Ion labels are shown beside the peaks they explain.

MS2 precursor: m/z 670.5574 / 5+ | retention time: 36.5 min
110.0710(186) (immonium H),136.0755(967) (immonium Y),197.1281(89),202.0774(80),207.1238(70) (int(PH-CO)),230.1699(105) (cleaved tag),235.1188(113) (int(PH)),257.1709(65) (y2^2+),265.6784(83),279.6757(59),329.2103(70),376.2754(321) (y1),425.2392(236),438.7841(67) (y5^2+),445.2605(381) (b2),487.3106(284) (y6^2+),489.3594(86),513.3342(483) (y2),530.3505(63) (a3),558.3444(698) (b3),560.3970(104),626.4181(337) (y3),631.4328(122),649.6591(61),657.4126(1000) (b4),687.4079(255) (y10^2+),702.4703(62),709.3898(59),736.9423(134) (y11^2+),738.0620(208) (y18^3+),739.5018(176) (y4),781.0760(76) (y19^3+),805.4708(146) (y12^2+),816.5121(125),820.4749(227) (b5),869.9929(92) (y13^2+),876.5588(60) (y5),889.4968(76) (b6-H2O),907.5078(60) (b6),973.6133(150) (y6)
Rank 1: [+229.1629]-NTIVYSTEGGMDIEHVAEVTPHLIHK[+229.1629]
Match confidence: confident, 99%
Modifications: a TMT 6/10/11-plex tag on the N-terminus and a TMT 6/10/11-plex tag on K26; Molecular formula: C143[13C]8H240N36[15N]2O45S; Matched intensity: 85%; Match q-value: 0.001

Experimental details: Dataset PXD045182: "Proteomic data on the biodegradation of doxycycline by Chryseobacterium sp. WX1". Sampled organism(s): Chryseobacterium sp. P567. Sample conditions: strain: WX1; material: cells; time: 24 h; medium: doxycycline degradation medium. Digestion enzyme: trypsin. Which instrument and fragmentation? Orbitrap Exploris 480 and HCD.